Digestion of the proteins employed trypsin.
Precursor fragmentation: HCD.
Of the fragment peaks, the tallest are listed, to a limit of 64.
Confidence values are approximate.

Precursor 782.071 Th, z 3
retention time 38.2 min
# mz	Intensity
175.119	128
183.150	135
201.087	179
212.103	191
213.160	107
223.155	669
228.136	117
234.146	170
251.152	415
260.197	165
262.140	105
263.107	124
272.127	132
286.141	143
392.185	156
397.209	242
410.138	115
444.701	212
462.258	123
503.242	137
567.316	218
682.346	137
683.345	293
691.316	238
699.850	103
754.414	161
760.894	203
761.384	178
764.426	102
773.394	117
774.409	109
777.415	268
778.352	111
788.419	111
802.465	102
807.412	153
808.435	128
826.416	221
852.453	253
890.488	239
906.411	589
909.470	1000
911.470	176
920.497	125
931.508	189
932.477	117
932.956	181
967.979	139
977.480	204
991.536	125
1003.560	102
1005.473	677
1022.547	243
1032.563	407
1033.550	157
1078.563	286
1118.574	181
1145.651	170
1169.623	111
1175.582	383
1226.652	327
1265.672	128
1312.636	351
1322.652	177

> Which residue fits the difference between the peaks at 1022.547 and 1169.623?
Measured gap 147.076 versus residue mass 147.068: a match to phenylalanine (F).

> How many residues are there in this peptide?
21 residues long.

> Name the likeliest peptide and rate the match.
RYNEQSQVIGFLGGIDGLYSK
Chance of being right: 99%

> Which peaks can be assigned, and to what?
internal VI 213.16, internal QV 228.14, y2 234.15, internal GID 286.14, y3 397.21, b7-H2O++ 444.70, b8++ 503.24, y5 567.32, y6 682.35, b5 691.32, y7-H2O 777.42, b6 778.35, y8 852.45, b7 906.41, y9 909.47, a8 977.48, b8 1005.47, y10 1022.55, b9 1118.57, y11 1169.62, b10 1175.58, y12 1226.65, b11 1322.65
Another precursor seems to contribute: GASTTLTELVQSIDK/2 at m/z 781.92, with y2 262.14, y4 462.26, y7 802.47, y8 931.51, y9 1032.56, y10 1145.65